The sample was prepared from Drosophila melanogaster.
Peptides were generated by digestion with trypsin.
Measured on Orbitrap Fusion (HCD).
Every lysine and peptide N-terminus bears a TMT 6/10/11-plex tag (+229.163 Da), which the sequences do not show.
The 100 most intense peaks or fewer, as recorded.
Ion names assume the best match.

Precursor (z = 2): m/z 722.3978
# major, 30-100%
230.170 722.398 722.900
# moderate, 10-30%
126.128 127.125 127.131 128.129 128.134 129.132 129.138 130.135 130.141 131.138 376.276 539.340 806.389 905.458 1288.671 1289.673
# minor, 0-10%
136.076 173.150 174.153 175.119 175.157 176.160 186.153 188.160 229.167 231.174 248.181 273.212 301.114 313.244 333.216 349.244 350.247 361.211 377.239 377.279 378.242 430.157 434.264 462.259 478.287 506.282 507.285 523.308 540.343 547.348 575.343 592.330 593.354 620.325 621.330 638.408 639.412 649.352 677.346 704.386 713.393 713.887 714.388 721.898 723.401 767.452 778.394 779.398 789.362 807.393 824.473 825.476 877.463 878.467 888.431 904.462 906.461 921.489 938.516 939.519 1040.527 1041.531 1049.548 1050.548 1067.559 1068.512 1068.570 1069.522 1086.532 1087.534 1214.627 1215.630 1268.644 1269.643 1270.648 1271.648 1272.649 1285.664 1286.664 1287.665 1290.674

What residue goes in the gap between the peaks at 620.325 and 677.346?
The peaks are 57.021 apart, matching glycine (G) with residue mass 57.021.

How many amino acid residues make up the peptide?
Number of residues: 8.

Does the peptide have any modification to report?
No.

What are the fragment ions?
y1 = 376.28, y2 = 539.34, y3 = 638.41, y4 = 767.45, y5 = 824.47, y6 = 938.52, y7 = 1067.56, b1 = 377.24, b2 = 506.28, b3 = 620.33, b4 = 677.35, b5 = 806.39, b6 = 905.46, b7 = 1068.51, y6-NH3 = 921.49, y7-H2O = 1049.55, b5-NH3 = 789.36, b6-NH3 = 888.43, a1 = 349.24, a2 = 478.29, a3 = 592.33, a4 = 649.35, a5 = 778.39, a6 = 877.46, a7 = 1040.53, prec-H2O++ = 713.39, prec-NH3++ = 713.89, prec++ = 722.40, int(ENG) = 301.11, int(ENGE) = 430.16, imm. Y = 136.08, tag ion = 230.17, reporter = 126.13, reporter = 127.13, reporter = 127.13, reporter = 128.13, reporter = 128.13, reporter = 129.13, reporter = 129.14, reporter = 130.14, reporter = 130.14, reporter = 131.14, tag ion 13C = 231.17, a1 13C = 350.25, y1 13C = 377.28, b1 13C = 378.24, b2 13C = 507.29, y2 13C = 540.34, b3 13C = 621.33, y3 13C = 639.41, prec-NH3++ 13C = 714.39, prec++ 13C = 722.90, prec++ 13C2 = 723.40, a5 13C = 779.40, b5 13C = 807.39, y5 13C = 825.48, a6 13C = 878.47, b6 13C = 906.46, y6 13C = 939.52, a7 13C = 1041.53, y7-H2O 13C = 1050.55, y7 13C = 1068.57, b7 13C = 1069.52

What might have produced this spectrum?
FENGEVYK
Estimated probability: 0.99